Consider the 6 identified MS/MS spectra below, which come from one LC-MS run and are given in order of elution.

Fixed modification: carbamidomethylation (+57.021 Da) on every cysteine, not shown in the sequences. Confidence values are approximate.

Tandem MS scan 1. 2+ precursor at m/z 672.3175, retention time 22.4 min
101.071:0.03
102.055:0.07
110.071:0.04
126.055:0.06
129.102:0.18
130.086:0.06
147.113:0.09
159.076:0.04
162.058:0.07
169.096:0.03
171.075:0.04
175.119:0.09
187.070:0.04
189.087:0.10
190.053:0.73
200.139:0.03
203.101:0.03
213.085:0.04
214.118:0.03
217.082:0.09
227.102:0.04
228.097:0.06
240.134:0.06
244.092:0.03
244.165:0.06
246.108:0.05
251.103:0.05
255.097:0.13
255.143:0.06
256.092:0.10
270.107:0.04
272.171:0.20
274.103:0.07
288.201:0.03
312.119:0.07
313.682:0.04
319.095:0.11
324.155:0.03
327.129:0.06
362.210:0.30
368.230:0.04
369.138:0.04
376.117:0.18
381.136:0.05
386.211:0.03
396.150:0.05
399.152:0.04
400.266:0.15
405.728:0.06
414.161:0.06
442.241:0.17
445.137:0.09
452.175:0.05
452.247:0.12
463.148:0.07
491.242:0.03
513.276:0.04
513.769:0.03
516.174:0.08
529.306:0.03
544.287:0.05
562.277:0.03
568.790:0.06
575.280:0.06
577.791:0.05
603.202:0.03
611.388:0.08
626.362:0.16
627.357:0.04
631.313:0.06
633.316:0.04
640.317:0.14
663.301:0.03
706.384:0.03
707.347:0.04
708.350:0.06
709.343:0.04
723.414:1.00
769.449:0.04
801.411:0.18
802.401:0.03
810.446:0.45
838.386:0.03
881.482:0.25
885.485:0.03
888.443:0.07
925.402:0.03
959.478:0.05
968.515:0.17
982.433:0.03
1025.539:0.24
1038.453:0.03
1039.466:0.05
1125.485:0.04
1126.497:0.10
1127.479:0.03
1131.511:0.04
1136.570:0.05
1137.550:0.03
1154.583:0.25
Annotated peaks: 175.119 [y1]; 272.171 [y2]; 400.266 [y3]; 529.306 [y4]; 626.362 [y5]; 723.414 [y6]; 362.210 [y6 2+]; 810.446 [y7]; 405.728 [y7 2+]; 881.482 [y8]; 968.515 [y9]; 1025.539 [y10]; 513.276 [y10 2+]; 1154.583 [y11]; 577.791 [y11 2+]; 190.053 [b1]; 319.095 [b2]; 376.117 [b3]; 463.148 [b4]; 255.143 [y2-NH3]; 706.384 [y6-NH3]; 1136.570 [y11-H2O]; 1137.550 [y11-NH3]; 568.790 [y11-H2O 2+]; 255.097 [b2-CH4SO]; 312.119 [b3-CH4SO]; 399.152 [b4-CH4SO]; 445.137 [b4-H2O]; 516.174 [b5-H2O]; 603.202 [b6-H2O]; 162.058 [a1]; 640.317 [precursor-CH4SO 2+]; 159.076 [SA internal]; 187.070 [EG internal]; 227.102 [PE internal]; 228.097 [SAS-H2O internal]; 246.108 [SAS internal]; 256.092 [EGS-H2O internal]; 274.103 [EGS internal]; 324.155 [PPE internal]; 452.247 [PPEK internal]; 102.055 [imm E]
Proposed peptide: (+42.01)-M(+15.99)EGSASPPEKPR
Assignment confidence: almost certain, 99%
Backbone bonds with an ion: 11 of 11 | Protein match: Proton-coupled folate transporter (SLC46A1, Q96NT5) | Position in protein: 1-12

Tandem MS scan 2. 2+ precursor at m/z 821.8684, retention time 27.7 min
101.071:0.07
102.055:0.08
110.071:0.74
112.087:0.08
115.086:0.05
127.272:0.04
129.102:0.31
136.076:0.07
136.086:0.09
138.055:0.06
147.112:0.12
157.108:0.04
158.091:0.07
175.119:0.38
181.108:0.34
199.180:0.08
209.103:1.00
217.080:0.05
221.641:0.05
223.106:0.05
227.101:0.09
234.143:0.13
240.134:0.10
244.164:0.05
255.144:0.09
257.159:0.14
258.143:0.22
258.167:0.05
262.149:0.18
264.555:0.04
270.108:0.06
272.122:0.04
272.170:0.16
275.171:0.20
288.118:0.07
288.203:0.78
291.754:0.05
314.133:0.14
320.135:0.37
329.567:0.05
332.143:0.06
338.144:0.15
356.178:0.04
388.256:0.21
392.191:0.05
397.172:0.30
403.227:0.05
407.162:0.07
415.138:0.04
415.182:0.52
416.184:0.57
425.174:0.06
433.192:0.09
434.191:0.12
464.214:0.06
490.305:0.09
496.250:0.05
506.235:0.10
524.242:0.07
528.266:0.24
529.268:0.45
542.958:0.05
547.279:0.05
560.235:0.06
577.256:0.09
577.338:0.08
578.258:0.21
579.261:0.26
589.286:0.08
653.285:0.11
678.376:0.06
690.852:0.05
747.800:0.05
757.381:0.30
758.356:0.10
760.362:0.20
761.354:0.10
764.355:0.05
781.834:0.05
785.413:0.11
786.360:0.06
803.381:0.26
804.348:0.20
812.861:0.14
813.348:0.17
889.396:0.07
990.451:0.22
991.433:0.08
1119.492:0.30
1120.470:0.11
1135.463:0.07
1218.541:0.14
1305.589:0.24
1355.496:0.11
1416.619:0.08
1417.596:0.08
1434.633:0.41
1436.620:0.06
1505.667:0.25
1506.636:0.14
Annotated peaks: 175.119 [y1]; 288.203 [y2]; 403.227 [y3]; 589.286 [y5]; 760.362 [y7]; 889.396 [y8]; 990.451 [y9]; 1119.492 [y10]; 1218.541 [y11]; 1305.589 [y12]; 1434.633 [y13]; 1505.667 [y14]; 209.103 [b2]; 338.144 [b3]; 425.174 [b4]; 524.242 [b5]; 653.285 [b6]; 157.108 [y1-H2O]; 158.091 [y1-NH3]; 1416.619 [y13-H2O]; 1417.596 [y13-NH3]; 320.135 [b3-H2O]; 407.162 [b4-H2O]; 506.235 [b5-H2O]; 433.192 [b8-H2O 2+]; 181.108 [a2]; 496.250 [a5]; 812.861 [precursor-H2O 2+]; 813.348 [precursor-NH3 2+]; 217.080 [ES internal]; 270.108 [AES-H2O internal]; 288.118 [AES internal]; 415.182 [GEDL internal]; 102.055 [imm E]; 110.071 [imm H]; 112.087 [imm R-NH3]
Proposed peptide: HAESVETEGNGEDLR
Assignment confidence: almost certain, 99%
Backbone bonds with an ion: 12 of 14 | Protein match: RWD domain-containing protein 2A (RWDD2A, Q9UIY3) | Position in protein: 223-237

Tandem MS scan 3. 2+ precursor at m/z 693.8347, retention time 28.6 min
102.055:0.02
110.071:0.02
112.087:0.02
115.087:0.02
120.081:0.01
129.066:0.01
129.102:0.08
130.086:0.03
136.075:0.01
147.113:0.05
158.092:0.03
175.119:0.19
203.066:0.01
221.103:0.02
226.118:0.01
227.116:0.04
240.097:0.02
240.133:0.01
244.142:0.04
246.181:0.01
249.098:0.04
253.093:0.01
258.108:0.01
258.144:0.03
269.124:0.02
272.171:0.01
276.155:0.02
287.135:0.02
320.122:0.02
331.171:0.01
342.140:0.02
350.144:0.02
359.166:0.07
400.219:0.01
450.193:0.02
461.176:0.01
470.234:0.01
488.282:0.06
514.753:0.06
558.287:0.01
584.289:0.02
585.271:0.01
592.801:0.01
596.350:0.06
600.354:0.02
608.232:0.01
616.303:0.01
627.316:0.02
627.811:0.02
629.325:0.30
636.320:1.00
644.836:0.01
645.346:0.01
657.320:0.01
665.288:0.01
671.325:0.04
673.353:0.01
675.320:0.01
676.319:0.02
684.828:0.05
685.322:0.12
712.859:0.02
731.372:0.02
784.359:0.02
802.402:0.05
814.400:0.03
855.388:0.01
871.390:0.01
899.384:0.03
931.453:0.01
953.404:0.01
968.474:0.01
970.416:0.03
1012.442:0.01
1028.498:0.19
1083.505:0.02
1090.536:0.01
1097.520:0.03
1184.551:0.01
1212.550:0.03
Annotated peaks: 147.113 [y1]; 276.155 [y2]; 249.098 [b2]; 350.144 [b3]; 608.232 [b5]; 1012.442 [b8]; 129.102 [y1-H2O]; 130.086 [y1-NH3]; 258.144 [y2-H2O]; 461.176 [b4-H2O]; 221.103 [a2]; 684.828 [precursor-H2O 2+]; 685.322 [precursor-NH3 2+]; 102.055 [imm E]; 110.071 [imm H]; 120.081 [imm F]
Proposed peptide: (-17.03)-QHTEEKEFVEK
Assignment confidence: highly likely, 90%
Backbone bonds with an ion: 6 of 10 | Protein match: Ral GTPase-activating protein subunit alpha-1 (RALGAPA1, Q6GYQ0) | Position in protein: 1728-1738

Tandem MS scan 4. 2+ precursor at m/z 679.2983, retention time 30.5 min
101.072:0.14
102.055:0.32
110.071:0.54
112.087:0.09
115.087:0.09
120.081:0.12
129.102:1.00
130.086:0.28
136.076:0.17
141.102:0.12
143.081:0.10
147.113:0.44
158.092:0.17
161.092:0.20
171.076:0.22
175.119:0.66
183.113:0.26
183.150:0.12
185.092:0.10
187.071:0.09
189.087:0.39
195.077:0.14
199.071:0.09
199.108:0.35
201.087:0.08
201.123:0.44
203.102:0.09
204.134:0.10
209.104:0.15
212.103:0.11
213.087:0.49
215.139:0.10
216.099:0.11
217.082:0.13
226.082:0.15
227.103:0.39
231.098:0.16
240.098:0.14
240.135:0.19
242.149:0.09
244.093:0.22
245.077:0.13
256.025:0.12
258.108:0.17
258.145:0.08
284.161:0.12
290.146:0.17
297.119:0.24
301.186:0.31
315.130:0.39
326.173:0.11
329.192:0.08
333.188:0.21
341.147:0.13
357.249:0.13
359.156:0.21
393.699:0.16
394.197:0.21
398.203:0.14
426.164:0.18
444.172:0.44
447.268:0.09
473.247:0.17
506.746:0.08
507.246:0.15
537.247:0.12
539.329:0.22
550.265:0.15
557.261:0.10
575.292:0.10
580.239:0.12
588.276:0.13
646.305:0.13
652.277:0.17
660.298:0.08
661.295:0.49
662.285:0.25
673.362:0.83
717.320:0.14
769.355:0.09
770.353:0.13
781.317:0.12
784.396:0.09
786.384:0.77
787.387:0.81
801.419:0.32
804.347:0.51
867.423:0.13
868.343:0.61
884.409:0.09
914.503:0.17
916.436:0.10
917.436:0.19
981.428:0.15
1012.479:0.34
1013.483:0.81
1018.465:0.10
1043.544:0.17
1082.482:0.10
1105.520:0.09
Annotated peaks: 175.119 [y1]; 537.247 [y4]; 652.277 [y5]; 781.317 [y6]; 868.343 [y7]; 981.428 [y8]; 1082.482 [y9]; 189.087 [b2]; 158.092 [y1-NH3]; 473.247 [y4-CH4SO]; 588.276 [y5-CH4SO]; 717.320 [y6-CH4SO]; 804.347 [y7-CH4SO]; 426.164 [y7-NH3 2+]; 917.436 [y8-CH4SO]; 1105.520 [y10-CH4SO]; 171.076 [b2-H2O]; 258.108 [b3-H2O]; 359.156 [b4-H2O]; 161.092 [a2]; 101.072 [imm Q]; 102.055 [imm E]; 112.087 [imm R-NH3]
Proposed peptide: TSSTLSEDQM(+15.99)SR
Assignment confidence: almost certain, 99%
Backbone bonds with an ion: 8 of 11 | Protein match: Phosphatidylinositol 3-kinase catalytic subunit type 3 (PIK3C3, Q8NEB9) | Position in protein: 163-174

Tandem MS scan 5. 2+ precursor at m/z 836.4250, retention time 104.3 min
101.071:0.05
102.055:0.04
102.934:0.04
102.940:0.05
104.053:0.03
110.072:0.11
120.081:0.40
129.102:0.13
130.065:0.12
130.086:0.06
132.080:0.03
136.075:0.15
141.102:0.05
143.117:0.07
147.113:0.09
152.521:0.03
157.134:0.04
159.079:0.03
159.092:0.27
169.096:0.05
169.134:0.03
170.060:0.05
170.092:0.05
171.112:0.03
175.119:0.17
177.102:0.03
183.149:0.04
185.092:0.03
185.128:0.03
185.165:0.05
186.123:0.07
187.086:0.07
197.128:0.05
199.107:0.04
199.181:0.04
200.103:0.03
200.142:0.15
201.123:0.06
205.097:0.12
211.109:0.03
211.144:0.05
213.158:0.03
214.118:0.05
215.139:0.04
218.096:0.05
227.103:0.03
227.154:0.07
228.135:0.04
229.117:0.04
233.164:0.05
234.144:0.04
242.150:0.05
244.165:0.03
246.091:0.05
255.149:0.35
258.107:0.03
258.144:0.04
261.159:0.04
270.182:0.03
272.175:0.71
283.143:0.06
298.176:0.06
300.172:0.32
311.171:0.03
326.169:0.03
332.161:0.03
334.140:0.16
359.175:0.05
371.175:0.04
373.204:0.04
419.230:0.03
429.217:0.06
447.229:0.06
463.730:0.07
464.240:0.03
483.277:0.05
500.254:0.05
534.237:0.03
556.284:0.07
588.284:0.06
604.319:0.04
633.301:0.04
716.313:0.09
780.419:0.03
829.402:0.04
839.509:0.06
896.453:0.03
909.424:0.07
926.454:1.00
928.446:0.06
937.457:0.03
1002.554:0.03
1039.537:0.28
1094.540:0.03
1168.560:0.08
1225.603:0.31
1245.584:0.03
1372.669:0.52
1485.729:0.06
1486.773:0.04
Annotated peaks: 175.119 [y1]; 556.284 [y4]; 716.313 [y5]; 829.402 [y6]; 926.454 [y7]; 463.730 [y7 2+]; 1039.537 [y8]; 1225.603 [y10]; 1372.669 [y11]; 300.172 [b2]; 633.301 [b5]; 909.424 [y7-NH3]; 272.175 [a2]; 177.102 [FG-CO internal]; 183.149 [LP-CO internal]; 205.097 [FG internal]; 211.144 [LP internal]; 233.164 [LF-CO internal]; 261.159 [LF internal]; 334.140 [FGE internal]; 371.175 [PLC internal]; 534.237 [PLCY internal]; 102.055 [imm E]; 120.081 [imm F]; 136.075 [imm Y]; 159.092 [imm W]
Proposed peptide: WLFGELPLCYFAR
Assignment confidence: almost certain, 99%
Backbone bonds with an ion: 8 of 12 | Protein match: TBC1 domain family member 24 (TBC1D24, Q9ULP9) | Position in protein: 215-227

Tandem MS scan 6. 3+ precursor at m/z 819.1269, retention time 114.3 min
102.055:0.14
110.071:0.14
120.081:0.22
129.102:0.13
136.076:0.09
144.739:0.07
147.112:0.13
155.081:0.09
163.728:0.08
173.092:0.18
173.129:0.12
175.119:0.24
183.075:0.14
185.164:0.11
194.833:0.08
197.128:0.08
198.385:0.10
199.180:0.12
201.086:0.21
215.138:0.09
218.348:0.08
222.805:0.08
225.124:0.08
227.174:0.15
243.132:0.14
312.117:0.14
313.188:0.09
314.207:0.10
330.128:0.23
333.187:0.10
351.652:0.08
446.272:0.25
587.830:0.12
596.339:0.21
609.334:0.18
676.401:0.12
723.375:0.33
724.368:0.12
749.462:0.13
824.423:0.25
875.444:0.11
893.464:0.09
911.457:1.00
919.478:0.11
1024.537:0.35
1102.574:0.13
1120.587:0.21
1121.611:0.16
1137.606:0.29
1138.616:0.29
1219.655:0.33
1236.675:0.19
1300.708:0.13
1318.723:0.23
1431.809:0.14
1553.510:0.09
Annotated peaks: 175.119 [y1]; 333.187 [y3]; 446.272 [y4]; 609.334 [y5]; 723.375 [y6]; 824.423 [y7]; 911.457 [y8]; 1024.537 [y9]; 1137.606 [y10]; 1236.675 [y11]; 201.086 [b2]; 330.128 [b3]; 1120.587 [b10]; 1219.655 [b11]; 1318.723 [b12]; 1431.809 [b13]; 183.075 [b2-H2O]; 312.117 [b3-H2O]; 1102.574 [b10-H2O]; 1300.708 [b12-H2O]; 102.055 [a1]; 173.092 [a2]; 199.180 [LL-CO internal]; 215.138 [EL-CO internal]; 225.124 [EL-H2O internal]; 227.174 [LL internal]; 243.132 [EL internal]; 313.188 [NVV internal]; 314.207 [LSL internal]; 110.071 [imm H]; 136.076 [imm Y]; 1138.616 [y10 isotope]
Proposed peptide: EAELSLLLHNVVLLSTNYLGTR
Assignment confidence: highly likely, 95%
Backbone bonds with an ion: 13 of 21 | Protein match: LETM1 domain-containing protein 1 (LETMD1, Q6P1Q0) | Position in protein: 338-359

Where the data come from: Biological source: Homo sapiens. Androgen-sensitive VCaP prostate cancer cells were stimulated with the synthetic androgen R1881 and treated with the AR antagonist darolutamide, and profiled by label-free proteomics at two time points. The study compares protein responses with transcript responses to androgen stimulation and AR inhibition. Proteins were cut into peptides with trypsin. The instrument was Q Exactive Plus, and the fragmentation method was HCD.